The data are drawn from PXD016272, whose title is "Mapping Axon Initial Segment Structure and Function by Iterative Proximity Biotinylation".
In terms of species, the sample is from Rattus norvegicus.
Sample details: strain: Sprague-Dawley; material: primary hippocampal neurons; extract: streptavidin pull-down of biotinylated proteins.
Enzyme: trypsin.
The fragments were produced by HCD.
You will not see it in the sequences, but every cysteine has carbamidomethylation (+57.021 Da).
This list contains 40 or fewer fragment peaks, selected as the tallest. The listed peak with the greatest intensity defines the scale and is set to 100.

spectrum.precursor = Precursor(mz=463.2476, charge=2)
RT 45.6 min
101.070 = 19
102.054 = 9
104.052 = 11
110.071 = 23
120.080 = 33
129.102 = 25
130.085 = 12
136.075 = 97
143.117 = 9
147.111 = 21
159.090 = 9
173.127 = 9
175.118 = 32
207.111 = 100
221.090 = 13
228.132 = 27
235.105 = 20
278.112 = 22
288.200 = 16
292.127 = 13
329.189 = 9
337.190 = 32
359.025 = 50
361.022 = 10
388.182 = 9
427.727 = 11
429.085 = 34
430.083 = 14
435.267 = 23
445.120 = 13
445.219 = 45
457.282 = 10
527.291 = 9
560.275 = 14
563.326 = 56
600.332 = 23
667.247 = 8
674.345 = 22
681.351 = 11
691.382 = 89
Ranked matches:
1) AYQQFLR (99%)
Mods: none; Elemental formula: C43H64N12O11; Calculated monoisotopic mass: 924.4818 Da; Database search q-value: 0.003; Protein match: Spectrin beta chain (Sptbn1, A6JQC5); Protein's organism: Rattus norvegicus
Marked peaks:
  175.118 y1
  288.200 y2
  435.267 y3
  563.326 y4
  691.382 y5
  427.727 y6(2+)
  235.105 b2
  207.111 a2
  292.127 internal-YQ
  101.070 Imm-Q
  120.080 Imm-F
  136.075 Imm-Y